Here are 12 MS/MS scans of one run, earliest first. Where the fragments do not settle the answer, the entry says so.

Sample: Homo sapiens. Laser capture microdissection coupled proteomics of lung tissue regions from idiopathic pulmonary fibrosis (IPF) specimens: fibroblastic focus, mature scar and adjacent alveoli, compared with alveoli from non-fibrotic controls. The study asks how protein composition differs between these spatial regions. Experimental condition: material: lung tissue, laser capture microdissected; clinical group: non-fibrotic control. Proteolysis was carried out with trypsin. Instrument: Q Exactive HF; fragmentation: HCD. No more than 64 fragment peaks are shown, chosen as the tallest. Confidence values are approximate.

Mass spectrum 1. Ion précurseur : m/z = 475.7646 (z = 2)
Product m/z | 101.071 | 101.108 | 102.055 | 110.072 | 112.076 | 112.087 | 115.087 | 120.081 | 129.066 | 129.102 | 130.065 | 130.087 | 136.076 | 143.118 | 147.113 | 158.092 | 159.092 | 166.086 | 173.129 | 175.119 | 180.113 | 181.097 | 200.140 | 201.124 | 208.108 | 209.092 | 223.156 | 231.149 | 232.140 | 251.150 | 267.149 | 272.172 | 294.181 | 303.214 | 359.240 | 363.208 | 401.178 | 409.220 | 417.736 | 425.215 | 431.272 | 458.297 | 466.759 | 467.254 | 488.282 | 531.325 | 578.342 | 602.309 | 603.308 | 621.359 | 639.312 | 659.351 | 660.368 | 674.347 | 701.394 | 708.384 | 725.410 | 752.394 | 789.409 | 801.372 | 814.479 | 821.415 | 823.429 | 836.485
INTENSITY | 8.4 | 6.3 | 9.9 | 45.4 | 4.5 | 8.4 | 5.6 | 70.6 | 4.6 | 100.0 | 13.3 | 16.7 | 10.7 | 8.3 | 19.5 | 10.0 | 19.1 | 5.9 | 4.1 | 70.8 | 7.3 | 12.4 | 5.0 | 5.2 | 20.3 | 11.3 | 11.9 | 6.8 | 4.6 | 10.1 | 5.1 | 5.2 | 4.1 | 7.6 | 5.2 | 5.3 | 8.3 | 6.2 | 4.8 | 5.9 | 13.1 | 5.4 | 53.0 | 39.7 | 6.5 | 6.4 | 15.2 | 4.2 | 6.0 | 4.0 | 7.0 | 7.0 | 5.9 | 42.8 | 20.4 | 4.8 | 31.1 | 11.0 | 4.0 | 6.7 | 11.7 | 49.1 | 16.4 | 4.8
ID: QPFFQKR
Posterior probability: 0.99
Could also be: none in contention
Share of listed intensity explained: 39%
Peak annotations:
a1 101.071
imm. K 101.108
imm. R-NH3 112.087
imm. F 120.081
y1-NH3 158.092
y1 175.119
b2-H2O 208.108
b2-NH3 209.092
y2 303.214
y5^2 363.208
y3 431.272
precursor-H2O^2 466.759
precursor-NH3^2 467.254
y4 578.342
y5-NH3 708.384
y5 725.410

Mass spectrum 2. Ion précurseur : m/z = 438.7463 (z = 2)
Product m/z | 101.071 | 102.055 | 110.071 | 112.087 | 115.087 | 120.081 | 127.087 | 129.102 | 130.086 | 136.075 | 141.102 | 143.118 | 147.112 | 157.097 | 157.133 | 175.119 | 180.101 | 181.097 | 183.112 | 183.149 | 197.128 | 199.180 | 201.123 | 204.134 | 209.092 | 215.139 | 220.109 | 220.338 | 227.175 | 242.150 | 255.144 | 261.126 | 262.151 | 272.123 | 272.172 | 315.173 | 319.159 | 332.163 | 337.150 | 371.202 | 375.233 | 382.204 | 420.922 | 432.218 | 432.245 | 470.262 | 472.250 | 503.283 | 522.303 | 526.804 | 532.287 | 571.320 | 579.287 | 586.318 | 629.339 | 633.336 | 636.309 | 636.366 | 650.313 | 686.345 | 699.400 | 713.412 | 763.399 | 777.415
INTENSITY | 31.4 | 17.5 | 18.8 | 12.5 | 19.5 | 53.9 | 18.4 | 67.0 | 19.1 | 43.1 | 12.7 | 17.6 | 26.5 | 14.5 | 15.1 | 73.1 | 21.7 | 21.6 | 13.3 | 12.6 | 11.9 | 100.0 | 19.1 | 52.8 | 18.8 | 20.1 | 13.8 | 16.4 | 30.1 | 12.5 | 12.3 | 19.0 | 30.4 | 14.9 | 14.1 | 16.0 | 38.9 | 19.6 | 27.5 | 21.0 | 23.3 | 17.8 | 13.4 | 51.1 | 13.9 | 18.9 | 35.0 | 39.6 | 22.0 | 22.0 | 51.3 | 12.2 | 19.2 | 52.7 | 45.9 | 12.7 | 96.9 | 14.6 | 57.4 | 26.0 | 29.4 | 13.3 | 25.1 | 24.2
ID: VGDIVM[Oxidation]VK
Posterior probability: 0.75
Could also be: LLAATMEK, probability 0.10
The evidence is split between these peptides.
Peak annotations (top candidate):
a2 129.102
y1-NH3 130.086
y1 147.112
b2 157.097
b3 272.123
y7 777.415
Likely interfering peptide: RVDTVDPPYPR (3+), giving y1 175.119, y2 272.172, b3 371.202, b4 472.250, y4 532.287, b5 571.320, y5 629.339, b6 686.345

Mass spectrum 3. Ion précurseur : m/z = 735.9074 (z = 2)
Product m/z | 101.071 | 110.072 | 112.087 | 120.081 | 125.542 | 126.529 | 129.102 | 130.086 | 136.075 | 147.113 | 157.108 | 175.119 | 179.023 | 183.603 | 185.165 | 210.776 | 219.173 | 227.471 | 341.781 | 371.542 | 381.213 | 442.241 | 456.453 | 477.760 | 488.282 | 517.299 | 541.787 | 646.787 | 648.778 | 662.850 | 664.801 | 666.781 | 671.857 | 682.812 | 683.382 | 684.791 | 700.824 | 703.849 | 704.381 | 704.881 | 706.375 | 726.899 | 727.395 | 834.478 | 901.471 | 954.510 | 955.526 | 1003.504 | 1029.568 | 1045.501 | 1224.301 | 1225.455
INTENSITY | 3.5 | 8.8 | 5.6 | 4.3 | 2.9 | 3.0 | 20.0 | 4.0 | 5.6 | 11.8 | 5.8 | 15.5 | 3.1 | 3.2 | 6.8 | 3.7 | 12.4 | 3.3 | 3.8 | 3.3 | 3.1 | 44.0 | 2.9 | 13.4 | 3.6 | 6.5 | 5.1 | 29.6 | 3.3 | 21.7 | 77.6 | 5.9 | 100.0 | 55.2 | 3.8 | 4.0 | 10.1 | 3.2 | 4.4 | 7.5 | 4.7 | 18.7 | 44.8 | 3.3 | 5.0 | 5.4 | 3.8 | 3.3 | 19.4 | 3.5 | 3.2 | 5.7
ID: RVADQLRDQLEK
Posterior probability: 0.90
Could also be: none in contention
Share of listed intensity explained: 35%
Peak annotations:
imm. Q 101.071
imm. R-NH3 112.087
y1-H2O 129.102
y1-NH3 130.086
y1 147.113
b4 442.241
b8^2 477.760
y4 517.299
b9^2 541.787
b11^2 662.850
b6 683.382
precursor-H2O^2 726.899
precursor-NH3^2 727.395
b8 954.510
y8 1029.568

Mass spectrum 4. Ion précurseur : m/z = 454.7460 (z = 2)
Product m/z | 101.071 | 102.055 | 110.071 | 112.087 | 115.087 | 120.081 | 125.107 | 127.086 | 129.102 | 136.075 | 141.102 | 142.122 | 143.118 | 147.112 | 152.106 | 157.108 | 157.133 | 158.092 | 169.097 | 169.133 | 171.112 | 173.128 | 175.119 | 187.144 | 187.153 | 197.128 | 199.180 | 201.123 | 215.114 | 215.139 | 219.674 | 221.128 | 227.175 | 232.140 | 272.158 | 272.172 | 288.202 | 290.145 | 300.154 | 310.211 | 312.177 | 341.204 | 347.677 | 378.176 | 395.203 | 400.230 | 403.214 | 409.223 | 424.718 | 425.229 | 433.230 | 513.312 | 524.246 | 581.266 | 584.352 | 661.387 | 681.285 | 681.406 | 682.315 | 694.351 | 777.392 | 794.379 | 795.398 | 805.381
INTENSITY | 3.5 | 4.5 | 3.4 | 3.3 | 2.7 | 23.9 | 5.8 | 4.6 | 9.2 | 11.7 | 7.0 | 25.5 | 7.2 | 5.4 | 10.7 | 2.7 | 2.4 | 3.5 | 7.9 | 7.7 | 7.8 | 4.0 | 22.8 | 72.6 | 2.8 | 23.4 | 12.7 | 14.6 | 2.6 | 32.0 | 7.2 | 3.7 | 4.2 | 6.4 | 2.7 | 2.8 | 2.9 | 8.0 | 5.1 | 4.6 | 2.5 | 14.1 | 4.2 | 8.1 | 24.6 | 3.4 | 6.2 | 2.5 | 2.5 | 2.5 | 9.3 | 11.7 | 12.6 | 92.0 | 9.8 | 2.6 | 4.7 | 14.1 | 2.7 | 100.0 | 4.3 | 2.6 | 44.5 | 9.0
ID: LTLGEYGR
Posterior probability: 0.99
Could also be: none in contention
Share of listed intensity explained: 64%
Peak annotations:
imm. E 102.055
imm. R-NH3 112.087
imm. Y 136.075
internal LG-CO 143.118
y1-H2O 157.108
y1-NH3 158.092
internal LG 171.112
y1 175.119
a2 187.144
b2-H2O 197.128
y2-NH3 215.114
b2 215.139
y2 232.140
internal TLG 272.158
internal LGE 300.154
b3-H2O 310.211
y6^2 347.677
y3-NH3 378.176
y3 395.203
y4 524.246
y5 581.266
y6 694.351
y7-H2O 777.392
y7 795.398
Likely interfering peptide: DLPAIQPR (2+), giving y2 272.172, y3 400.230, y4 513.312, y5 584.352, y6 681.406

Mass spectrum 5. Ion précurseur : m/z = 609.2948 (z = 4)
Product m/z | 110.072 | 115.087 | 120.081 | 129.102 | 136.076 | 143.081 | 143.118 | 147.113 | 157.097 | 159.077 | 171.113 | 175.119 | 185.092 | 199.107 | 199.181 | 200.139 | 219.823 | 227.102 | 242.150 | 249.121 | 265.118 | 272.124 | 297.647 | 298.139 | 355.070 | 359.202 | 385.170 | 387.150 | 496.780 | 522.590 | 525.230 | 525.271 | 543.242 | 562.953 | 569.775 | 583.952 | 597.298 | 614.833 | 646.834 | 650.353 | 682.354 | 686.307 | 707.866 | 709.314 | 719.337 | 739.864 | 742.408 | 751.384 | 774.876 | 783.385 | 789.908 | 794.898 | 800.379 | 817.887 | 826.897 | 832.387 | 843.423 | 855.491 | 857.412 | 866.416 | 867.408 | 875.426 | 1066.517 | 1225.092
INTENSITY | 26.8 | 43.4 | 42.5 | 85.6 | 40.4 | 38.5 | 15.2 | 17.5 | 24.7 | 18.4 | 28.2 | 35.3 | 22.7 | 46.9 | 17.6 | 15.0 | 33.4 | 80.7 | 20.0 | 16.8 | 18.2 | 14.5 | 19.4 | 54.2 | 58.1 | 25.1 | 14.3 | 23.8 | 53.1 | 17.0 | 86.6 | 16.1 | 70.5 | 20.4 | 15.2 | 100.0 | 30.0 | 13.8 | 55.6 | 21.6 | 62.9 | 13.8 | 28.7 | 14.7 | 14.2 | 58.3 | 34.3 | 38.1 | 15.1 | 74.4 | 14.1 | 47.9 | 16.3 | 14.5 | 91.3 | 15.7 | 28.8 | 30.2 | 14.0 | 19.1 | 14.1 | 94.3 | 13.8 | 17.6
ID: AAPEASGTPSSDAVSRLEEEM[Oxidation]RK
Posterior probability: 0.90
Could also be: none in contention
Share of listed intensity explained: 54%
Peak annotations:
a2 115.087
y1-H2O 129.102
b2 143.081
y1 147.113
internal PSS 272.124
internal APE 298.139
internal PEAS 385.170
internal PSSD 387.150
y13^3 522.590
internal PEASGT 543.242
y15^3 583.952
y9^2 597.298
y10-CH4SO^2 614.833
y10^2 646.834
y11-CH4SO^2 650.353
y11^2 682.354
y12-CH4SO^2 707.866
y12^2 739.864
y13-CH4SO^2 751.384
y13-NH3^2 774.876
y13^2 783.385
y14-CH4SO^2 794.898
y14-H2O^2 817.887
y14^2 826.897
y15-CH4SO^2 843.423
y15-H2O^2 866.416
y15^2 875.426

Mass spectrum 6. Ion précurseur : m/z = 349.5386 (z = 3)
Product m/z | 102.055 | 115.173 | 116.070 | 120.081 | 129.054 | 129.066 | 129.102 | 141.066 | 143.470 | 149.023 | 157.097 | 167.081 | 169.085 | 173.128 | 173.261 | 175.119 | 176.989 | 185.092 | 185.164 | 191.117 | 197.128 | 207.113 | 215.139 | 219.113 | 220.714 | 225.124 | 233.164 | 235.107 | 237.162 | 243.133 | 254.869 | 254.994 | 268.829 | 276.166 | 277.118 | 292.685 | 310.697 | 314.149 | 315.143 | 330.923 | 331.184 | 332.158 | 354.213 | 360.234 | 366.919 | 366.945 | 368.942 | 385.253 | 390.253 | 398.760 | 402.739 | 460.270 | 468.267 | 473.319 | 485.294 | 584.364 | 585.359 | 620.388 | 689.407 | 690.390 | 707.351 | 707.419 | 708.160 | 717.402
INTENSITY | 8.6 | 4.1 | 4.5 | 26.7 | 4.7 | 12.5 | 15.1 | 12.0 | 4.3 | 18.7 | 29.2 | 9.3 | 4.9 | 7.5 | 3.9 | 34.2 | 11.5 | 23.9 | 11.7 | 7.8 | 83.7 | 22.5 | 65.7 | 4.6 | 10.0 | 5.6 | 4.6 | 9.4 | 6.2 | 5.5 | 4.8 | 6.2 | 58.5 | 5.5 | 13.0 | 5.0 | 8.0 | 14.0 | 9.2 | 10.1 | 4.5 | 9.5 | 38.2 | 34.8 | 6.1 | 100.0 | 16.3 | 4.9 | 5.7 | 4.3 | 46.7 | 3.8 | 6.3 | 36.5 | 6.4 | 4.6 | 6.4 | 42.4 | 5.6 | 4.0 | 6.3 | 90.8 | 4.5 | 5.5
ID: ELPSFLGKR
Posterior probability: 0.99
Could also be: none in contention
Share of listed intensity explained: 58%
Peak annotations:
a1 102.055
imm. F 120.081
internal PS-CO 157.097
internal PS-H2O 167.081
y1 175.119
internal PS 185.092
internal SF-CO 207.113
a2 215.139
b2-H2O 225.124
internal SF 235.107
y4^2 237.162
b2 243.133
y7^3 268.829
y5^2 310.697
internal PSF-H2O 314.149
internal PSF 332.158
y6^2 354.213
y3 360.234
y7^2 402.739
y4 473.319
y5 620.388
y6-H2O 689.407
y6-NH3 690.390
y6 707.419

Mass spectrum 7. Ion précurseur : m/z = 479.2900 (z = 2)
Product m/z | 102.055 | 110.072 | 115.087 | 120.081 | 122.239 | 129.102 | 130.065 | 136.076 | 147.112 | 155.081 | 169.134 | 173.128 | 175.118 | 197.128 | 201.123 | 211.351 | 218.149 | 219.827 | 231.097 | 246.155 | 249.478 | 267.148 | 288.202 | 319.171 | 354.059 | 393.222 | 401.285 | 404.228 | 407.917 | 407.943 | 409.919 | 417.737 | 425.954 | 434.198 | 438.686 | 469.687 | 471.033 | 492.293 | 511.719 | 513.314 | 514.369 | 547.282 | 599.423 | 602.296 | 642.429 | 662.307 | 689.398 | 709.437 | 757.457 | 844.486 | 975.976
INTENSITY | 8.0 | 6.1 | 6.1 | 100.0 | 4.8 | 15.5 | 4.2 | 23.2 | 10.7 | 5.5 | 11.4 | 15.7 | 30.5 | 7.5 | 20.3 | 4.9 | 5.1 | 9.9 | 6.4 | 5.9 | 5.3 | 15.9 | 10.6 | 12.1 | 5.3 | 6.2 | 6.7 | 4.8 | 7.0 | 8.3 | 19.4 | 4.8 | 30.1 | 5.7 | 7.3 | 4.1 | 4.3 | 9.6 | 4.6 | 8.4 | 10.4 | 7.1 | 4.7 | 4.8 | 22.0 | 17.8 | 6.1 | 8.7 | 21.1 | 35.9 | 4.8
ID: LSDGALLLR
Posterior probability: 0.99
Could also be: none in contention
Share of listed intensity explained: 28%
Peak annotations:
a2 173.128
y1 175.118
b2 201.123
y2 288.202
y3 401.285
y4 514.369
y6 642.429
y7 757.457
y8 844.486

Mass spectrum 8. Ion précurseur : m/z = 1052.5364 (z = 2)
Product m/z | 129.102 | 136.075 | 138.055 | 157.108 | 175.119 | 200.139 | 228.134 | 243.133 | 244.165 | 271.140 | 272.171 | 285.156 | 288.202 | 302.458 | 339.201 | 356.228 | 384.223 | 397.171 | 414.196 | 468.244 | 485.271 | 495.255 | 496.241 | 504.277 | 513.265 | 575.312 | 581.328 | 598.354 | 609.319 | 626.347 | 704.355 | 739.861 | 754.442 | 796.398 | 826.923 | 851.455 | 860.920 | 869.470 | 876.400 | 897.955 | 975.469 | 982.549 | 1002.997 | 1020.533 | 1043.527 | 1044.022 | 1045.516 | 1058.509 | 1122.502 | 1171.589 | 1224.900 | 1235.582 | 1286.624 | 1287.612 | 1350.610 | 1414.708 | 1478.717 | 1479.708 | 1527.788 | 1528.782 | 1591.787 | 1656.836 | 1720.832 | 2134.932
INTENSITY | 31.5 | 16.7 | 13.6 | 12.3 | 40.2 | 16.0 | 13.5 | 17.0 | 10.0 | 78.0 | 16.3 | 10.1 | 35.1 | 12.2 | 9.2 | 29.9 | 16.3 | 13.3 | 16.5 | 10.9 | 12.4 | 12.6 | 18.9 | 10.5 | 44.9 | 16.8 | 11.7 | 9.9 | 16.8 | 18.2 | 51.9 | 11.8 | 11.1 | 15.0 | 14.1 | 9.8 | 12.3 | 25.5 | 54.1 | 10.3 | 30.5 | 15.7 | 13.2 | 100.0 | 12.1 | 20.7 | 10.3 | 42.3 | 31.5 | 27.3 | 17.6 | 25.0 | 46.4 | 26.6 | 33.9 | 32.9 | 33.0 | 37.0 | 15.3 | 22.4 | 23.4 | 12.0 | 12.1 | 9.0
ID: VGNIEIKDLM[Oxidation]VGDEASELR
Posterior probability: 0.99
Could also be: none in contention
Share of listed intensity explained: 86%
Peak annotations:
a2 129.102
y1-H2O 157.108
y1 175.119
internal NI-CO 200.139
internal NI 228.134
internal IE 243.133
b3 271.140
internal GNI 285.156
y2 288.202
a4 356.228
b4 384.223
internal GNIE 414.196
a5 485.271
b5-H2O 495.255
b5-NH3 496.241
y4 504.277
b5 513.265
y5 575.312
a6 598.354
b6-NH3 609.319
b6 626.347
y6 704.355
y13^2 739.861
b7 754.442
y14^2 796.398
b8-H2O 851.455
y15^2 860.920
b8 869.470
y8 876.400
y9 975.469
b9 982.549
y18^2 1002.997
precursor-CH4SO^2 1020.533
precursor-H2O^2 1043.527
precursor-NH3^2 1044.022
y10-CH4SO 1058.509
y10 1122.502
y11-CH4SO 1171.589
y11 1235.582
y12-CH4SO 1286.624
y12 1350.610
y13-CH4SO 1414.708
y13 1478.717
y13 isotope 1479.708
y14-CH4SO 1527.788
y14-CH4SO isotope 1528.782
y14 1591.787
y15-CH4SO 1656.836
y15 1720.832

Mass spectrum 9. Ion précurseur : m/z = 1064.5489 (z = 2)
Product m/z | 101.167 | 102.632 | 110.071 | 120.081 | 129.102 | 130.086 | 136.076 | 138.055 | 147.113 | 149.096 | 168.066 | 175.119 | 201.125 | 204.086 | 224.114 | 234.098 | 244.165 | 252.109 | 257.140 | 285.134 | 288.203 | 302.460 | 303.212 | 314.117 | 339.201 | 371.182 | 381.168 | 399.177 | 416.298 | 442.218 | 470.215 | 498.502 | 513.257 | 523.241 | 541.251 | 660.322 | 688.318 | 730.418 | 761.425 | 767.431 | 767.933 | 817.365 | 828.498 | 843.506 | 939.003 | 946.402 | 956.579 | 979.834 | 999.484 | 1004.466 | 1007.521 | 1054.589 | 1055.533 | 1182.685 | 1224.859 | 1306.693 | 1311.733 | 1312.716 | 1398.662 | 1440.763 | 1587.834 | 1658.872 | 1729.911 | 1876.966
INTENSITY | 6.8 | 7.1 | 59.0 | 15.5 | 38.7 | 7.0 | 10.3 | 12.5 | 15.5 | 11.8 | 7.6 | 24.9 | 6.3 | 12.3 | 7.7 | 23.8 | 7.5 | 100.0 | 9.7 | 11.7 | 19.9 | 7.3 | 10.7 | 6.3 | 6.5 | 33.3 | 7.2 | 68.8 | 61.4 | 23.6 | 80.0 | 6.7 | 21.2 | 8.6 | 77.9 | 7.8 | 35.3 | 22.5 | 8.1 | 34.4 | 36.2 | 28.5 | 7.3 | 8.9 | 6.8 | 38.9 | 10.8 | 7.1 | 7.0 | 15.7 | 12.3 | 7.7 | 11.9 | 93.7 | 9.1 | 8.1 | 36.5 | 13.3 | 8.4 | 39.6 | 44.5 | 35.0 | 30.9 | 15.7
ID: GGHFAAFEEPELLAQDIRK
Posterior probability: 0.99
Could also be: none in contention
Share of listed intensity explained: 79%
Peak annotations:
imm. H 110.071
imm. F 120.081
y1-H2O 129.102
y1-NH3 130.086
y1 147.113
a3 224.114
b3-H2O 234.098
b3 252.109
internal HF-CO 257.140
internal HF 285.134
y2 303.212
a4 371.182
b4-H2O 381.168
b4 399.177
y3 416.298
a5 442.218
b5 470.215
a6 513.257
b6-H2O 523.241
b6 541.251
a7 660.322
b7 688.318
y6 730.418
b8 817.365
y7 843.506
b9 946.402
y8 956.579
y17^2 1007.521
precursor-H2O^2 1055.533
y10 1182.685
y11 1311.733
b13 1398.662
y12 1440.763
y13 1587.834
y14 1658.872
y15 1729.911
y16 1876.966

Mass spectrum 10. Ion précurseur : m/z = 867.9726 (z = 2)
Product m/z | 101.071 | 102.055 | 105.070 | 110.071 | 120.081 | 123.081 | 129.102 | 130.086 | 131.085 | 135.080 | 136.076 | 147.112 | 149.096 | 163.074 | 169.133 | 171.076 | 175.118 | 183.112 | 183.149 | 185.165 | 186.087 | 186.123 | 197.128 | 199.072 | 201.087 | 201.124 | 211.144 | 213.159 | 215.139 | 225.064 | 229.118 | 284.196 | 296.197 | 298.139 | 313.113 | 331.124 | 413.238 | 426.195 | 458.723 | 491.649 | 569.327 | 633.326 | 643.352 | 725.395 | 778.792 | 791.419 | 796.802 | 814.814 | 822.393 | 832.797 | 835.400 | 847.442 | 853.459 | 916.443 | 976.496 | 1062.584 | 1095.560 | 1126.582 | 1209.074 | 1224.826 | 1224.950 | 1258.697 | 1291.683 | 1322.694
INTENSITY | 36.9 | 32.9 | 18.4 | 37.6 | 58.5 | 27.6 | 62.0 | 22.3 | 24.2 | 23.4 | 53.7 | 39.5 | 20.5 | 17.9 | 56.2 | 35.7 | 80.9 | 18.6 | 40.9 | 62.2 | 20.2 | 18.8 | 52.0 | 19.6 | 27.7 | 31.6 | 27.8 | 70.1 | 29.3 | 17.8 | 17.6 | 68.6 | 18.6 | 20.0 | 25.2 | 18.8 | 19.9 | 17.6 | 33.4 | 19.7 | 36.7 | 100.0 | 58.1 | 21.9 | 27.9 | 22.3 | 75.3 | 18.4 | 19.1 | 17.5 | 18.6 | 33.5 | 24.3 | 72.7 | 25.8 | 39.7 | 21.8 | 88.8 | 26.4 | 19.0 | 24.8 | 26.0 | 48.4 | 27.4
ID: VLAEPVPLPADPM[Oxidation]ELK
Posterior probability: 0.90
Could also be: none in contention
Share of listed intensity explained: 37%
Peak annotations:
imm. E 102.055
y1-H2O 129.102
y1-NH3 130.086
y1 147.112
a2 185.165
b2 213.159
b3 284.196
internal AEP 298.139
b4 413.238
y8^2 458.723
y5-CH4SO 569.327
y5 633.326
y8 916.443
y10-CH4SO 1062.584
y10 1126.582
y12-CH4SO 1258.697
y12 1322.694

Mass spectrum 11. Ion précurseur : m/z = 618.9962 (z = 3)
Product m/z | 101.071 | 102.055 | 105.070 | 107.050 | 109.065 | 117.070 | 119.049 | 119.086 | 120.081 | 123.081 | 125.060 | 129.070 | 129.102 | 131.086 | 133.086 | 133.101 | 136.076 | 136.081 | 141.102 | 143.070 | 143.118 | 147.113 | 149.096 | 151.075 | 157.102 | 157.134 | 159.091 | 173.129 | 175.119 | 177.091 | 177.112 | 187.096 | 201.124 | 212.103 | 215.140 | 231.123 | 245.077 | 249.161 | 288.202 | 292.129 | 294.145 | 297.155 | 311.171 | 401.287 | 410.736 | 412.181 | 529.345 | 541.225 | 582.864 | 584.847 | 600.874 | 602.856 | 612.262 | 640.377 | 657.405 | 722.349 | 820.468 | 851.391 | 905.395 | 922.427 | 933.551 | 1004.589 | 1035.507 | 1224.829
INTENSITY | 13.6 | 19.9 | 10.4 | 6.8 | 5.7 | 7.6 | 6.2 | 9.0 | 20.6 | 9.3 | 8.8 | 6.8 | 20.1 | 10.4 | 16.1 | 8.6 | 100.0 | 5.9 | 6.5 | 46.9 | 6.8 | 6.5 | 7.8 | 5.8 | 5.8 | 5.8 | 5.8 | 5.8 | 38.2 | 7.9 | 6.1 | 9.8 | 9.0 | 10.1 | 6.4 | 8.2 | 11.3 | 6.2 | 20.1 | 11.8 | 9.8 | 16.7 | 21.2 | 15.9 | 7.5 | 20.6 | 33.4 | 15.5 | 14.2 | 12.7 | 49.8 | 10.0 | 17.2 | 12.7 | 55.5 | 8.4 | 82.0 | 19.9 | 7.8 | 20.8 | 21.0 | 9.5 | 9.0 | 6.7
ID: NPVPAQDEALYQQLLR
Posterior probability: 0.99
Could also be: none in contention
Share of listed intensity explained: 61%
Peak annotations:
imm. Q 101.071
imm. E 102.055
imm. Y 136.076
y1 175.119
b2 212.103
internal DE 245.077
y2 288.202
internal YQ 292.129
b3-NH3 294.145
internal PAQ 297.155
b3 311.171
y3 401.287
y6^2 410.736
internal PAQD 412.181
y4 529.345
internal PAQDE 541.225
internal PAQDEA 612.262
y5-NH3 640.377
y5 657.405
b7 722.349
y6 820.468
b8 851.391
b9-NH3 905.395
b9 922.427
y7 933.551
y8 1004.589
b10 1035.507

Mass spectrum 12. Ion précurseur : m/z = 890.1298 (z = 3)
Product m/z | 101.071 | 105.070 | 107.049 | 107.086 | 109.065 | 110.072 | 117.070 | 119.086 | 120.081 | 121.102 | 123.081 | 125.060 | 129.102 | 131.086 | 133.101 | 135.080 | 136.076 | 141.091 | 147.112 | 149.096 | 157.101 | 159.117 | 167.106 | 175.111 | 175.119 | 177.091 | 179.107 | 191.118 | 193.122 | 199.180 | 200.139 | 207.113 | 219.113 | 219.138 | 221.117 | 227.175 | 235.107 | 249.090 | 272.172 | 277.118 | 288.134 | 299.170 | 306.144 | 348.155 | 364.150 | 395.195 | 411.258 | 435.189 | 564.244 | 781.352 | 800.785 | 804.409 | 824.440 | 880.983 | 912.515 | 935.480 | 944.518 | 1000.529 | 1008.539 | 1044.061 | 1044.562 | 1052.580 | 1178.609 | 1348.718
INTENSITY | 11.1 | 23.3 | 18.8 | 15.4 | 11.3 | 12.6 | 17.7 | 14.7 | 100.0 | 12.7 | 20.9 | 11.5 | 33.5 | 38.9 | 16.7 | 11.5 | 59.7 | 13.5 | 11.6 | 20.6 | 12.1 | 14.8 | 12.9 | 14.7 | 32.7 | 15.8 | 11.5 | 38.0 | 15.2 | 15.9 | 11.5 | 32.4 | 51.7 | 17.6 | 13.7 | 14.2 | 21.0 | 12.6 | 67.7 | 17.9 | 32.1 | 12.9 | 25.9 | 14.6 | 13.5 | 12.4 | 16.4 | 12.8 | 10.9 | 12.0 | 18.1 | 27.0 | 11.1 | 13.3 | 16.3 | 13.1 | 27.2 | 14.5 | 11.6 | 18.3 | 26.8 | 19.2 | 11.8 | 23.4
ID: FASFEAQGALANIAVDKANLEIM[Oxidation]TK
Posterior probability: 0.90
Could also be: none in contention
Share of listed intensity explained: 41%
Peak annotations:
imm. Q 101.071
imm. F 120.081
y1-H2O 129.102
y1 147.112
a2 191.118
b2 219.113
b3-H2O 288.134
internal LAN 299.170
b3 306.144
internal FEA 348.155
internal SFE 364.150
y3 395.195
internal ASFE 435.189
b5-H2O 564.244
b7 781.352
y18-CH4SO^2 912.515
y8 935.480
y18^2 944.518
y19^2 1008.539
y20^2 1044.061
y20^2 isotope 1044.562
y10 1178.609
y12 1348.718